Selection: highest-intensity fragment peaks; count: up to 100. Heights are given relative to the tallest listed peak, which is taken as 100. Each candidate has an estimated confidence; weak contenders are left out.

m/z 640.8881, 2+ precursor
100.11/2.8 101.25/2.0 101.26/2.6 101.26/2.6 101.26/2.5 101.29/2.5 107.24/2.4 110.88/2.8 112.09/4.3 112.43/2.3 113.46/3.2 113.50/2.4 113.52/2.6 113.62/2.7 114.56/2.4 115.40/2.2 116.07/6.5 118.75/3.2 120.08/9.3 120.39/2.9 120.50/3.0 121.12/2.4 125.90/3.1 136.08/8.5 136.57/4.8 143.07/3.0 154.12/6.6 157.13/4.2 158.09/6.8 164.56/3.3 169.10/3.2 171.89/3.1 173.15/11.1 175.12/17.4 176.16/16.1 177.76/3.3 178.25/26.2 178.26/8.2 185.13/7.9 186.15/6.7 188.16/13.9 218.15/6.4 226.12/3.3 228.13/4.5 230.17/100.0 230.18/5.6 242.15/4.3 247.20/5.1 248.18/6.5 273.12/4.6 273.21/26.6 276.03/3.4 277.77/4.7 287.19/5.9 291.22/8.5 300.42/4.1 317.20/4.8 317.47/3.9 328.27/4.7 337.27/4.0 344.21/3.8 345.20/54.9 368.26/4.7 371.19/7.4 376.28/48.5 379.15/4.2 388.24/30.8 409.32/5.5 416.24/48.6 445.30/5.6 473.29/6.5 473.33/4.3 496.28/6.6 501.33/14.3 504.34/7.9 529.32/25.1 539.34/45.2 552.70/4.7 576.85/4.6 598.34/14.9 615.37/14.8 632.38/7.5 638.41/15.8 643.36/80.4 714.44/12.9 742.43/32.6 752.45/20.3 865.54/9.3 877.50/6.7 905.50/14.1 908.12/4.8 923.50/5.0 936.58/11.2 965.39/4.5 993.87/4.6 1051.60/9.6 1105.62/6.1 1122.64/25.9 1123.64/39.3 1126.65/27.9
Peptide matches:
- [TMT6plex]-DALNVYK[TMT6plex]: 0.99
Modifications: a TMT 6/10/11-plex tag on the N-terminus and a TMT 6/10/11-plex tag on K7
Intensity explained: 55%
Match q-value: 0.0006
Protein match: Transcriptional regulatory protein (Dhaf_4310, B8FUP5)
Residues: 113-119
Organism: Desulfitobacterium hafniense
Neutral mass: 1279.762 Da
Order taken from the database: none
Annotation:
- 136.08: imm(Y)
- 157.13: internal AL-CO
- 185.13: internal AL
- 228.13: internal LN
- 230.17: cleaved tag
- 317.20: a1
- 345.20: b1
- 376.28: y1
- 388.24: a2
- 416.24: b2
- 501.33: a3
- 529.32: b3
- 539.34: y2
- 615.37: a4
- 632.38: parent-NH3^2
- 638.41: y3
- 643.36: b4
- 714.44: a5
- 742.43: b5
- 752.45: y4
- 865.54: y5
- 877.50: a6
- 905.50: b6
- 936.58: y6

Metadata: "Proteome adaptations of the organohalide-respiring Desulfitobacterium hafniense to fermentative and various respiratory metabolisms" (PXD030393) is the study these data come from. Species: Desulfitobacterium hafniense DCB-2. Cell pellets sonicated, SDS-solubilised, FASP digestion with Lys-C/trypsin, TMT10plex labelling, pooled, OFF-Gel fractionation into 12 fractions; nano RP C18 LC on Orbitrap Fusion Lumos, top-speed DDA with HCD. Conditions of this sample: strain: DCB-2; material: cells; extract: OFF-Gel peptide fraction; fraction: 06. The protein sample was treated with trypsin for digestion. Fragment spectra were generated by HCD and measured on Orbitrap Fusion Lumos.